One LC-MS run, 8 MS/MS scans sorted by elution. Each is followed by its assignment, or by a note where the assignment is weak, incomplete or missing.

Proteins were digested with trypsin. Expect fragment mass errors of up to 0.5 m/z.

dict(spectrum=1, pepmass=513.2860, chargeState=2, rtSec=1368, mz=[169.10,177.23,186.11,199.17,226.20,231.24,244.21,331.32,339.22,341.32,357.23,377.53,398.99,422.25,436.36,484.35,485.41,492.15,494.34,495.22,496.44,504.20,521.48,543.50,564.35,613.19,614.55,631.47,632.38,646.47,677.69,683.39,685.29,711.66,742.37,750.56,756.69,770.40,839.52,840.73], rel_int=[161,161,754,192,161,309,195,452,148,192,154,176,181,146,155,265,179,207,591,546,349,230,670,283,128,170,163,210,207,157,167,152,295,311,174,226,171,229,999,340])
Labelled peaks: y5 (543.50); y6 +A (614.55); y7 +A (685.29); y8 +A (756.69); b2 +TP (199.17); b4 +AA (341.32); b9 (750.56); y3-H2O (357.23)
Peptide call: TPAAAAAPVEK
Probability correct: 60%
Alternatives: something else - 40%

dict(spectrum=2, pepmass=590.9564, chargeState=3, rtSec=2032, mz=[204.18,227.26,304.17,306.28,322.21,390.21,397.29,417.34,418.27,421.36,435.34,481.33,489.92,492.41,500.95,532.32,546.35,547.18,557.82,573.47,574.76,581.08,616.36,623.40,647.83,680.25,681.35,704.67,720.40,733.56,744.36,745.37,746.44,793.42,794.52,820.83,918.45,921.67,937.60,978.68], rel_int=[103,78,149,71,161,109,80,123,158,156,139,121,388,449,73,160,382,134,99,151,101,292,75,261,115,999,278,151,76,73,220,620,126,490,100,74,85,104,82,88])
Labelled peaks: y2 +M(+15.99)R (322.21); y3 +V (421.36); y4 +A (492.41); y5 +M (623.40); y6 +G (680.25); y7 +L (793.42); y8 +Q (921.67); b6²⁺ (390.21); b8 +AQ (978.68); b8²⁺ (489.92); b9²⁺ +L (546.35); b10²⁺ +G (574.76); y2-H2O (304.17); y6 isotope (681.35); y7 isotope (794.52)
Peptide call: LYHHNNAQLGMAVM(+15.99)R
Probability correct: 95%
PTMs: oxidation on M14

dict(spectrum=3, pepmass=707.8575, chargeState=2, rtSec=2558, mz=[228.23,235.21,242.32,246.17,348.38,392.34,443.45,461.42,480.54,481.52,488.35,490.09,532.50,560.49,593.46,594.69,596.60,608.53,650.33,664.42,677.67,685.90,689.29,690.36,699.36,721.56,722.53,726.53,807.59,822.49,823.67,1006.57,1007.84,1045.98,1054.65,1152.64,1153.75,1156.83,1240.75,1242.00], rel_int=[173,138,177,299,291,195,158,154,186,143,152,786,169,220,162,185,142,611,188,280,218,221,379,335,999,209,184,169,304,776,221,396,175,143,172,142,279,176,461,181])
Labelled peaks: y2 +AR (246.17); y5 +AQY (608.53); y6 +I (721.56); y7 +T (822.49); y8²⁺ +R (490.09); b2 +FS (235.21); b5 +SDR (593.46); b7 +TI (807.59); b9 +AQ (1006.57); b11 +YA (1240.75); y2-H2O (228.23); y3-NH3 (392.34); b10-NH3 (1152.64); y7 isotope (823.67)
Peptide call: FSSDRTIAQYAR
Probability correct: 99%
PTMs: none

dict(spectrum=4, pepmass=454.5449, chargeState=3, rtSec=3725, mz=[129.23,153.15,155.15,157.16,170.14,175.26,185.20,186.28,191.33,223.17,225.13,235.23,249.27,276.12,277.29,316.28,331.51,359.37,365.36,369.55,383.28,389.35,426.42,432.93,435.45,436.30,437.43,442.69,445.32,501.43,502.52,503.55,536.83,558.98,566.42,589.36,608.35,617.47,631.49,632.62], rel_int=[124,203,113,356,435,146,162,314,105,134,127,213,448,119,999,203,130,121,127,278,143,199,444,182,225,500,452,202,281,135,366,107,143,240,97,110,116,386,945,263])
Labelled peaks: -
Peptide call: unknown

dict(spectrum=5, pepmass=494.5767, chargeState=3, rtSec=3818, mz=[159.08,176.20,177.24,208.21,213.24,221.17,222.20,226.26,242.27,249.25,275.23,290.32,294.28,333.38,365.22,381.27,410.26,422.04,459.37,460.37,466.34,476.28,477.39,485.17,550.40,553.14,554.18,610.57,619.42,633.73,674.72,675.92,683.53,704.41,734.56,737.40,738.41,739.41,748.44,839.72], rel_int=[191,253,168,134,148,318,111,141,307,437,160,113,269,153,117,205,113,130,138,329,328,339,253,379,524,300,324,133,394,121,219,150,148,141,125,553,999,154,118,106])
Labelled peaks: y2 +DR (290.32); y4 +M(+15.99)L (550.40); y6 +AL (734.56); y10²⁺ (610.57); b5 (619.42); b6 +E (748.44); b7²⁺ +A (410.26)
Peptide call: MMKDLEALM(+15.99)LDR
Probability correct: 99%
PTMs: oxidation on M9

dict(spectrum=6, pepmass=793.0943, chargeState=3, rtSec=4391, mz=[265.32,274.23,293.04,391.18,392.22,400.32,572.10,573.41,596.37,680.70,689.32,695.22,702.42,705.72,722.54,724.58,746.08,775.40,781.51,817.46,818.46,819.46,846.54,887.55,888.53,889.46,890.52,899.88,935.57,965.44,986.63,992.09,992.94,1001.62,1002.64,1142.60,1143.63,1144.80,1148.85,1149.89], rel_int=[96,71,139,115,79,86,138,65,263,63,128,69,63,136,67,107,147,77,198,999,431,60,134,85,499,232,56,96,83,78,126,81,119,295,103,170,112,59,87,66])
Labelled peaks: y7 (817.46); y8 +A (888.53); y9 +L (1001.62); y13²⁺ (746.08); b4 (400.32); b6 +PV (596.37); b7 +K (724.58); b8 +Y (887.55); b9 +V (986.63); b12²⁺ +NEF (689.32); y6-H2O (702.42); y7 isotope (818.46); y8 isotope (889.46); y9 isotope (1002.64)
Peptide call: GVSRPVKYVNEFLAPALC(+57.02)TQK
Probability correct: 90%
PTMs: carbamidomethylation on C18

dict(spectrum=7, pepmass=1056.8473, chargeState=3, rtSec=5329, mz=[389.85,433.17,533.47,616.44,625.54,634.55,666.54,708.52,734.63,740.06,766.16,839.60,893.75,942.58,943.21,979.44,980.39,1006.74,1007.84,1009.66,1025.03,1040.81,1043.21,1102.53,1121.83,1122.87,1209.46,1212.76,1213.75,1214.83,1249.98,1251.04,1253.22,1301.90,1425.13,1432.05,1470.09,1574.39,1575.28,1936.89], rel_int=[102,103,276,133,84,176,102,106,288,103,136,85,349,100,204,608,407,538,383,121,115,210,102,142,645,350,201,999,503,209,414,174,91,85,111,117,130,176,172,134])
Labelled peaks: y4 (533.47); y5 +T (634.55); y7 +MQ (893.75); y8 +L (1006.74); y9 +D (1121.83); y10 +K (1249.98); y10²⁺ (625.54); y17²⁺ (979.44); y21²⁺ (1209.46); b10 (1212.76); y8 isotope (1007.84); y9 isotope (1122.87); b10 isotope (1213.75); y10 isotope (1251.04)
Peptide call: FC(+57.02)ETTIGC(+57.02)KDPAQGQLLKDLMQTPNFR
Probability correct: 90%
PTMs: carbamidomethylation on C2 and carbamidomethylation on C8

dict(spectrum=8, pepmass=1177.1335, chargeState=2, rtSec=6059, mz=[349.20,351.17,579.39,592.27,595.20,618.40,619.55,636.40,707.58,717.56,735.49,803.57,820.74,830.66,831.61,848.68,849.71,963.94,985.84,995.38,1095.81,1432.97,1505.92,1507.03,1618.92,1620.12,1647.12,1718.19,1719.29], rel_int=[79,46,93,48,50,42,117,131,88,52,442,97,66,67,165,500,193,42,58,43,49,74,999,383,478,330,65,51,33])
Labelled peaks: y5 (579.39); y6 +Q (707.58); y13 (1505.92); y14 +L (1618.92); y15 +V (1718.19); b6 (636.40); b7 +V (735.49); b8 +L (848.68); b13 (1432.97); b15 +TL (1647.12); y7-NH3 (803.57); b6-H2O (618.40); b6-NH3 (619.55); b7-H2O (717.56); b8-H2O (830.66); b8-NH3 (831.61); b8 isotope (849.71); y13 isotope (1507.03); y14 isotope (1620.12); y15 isotope (1719.29)
Peptide call: IGVDNHVLPLDC(+57.02)VTLQTFLAK
Probability correct: 90%
PTMs: carbamidomethylation on C12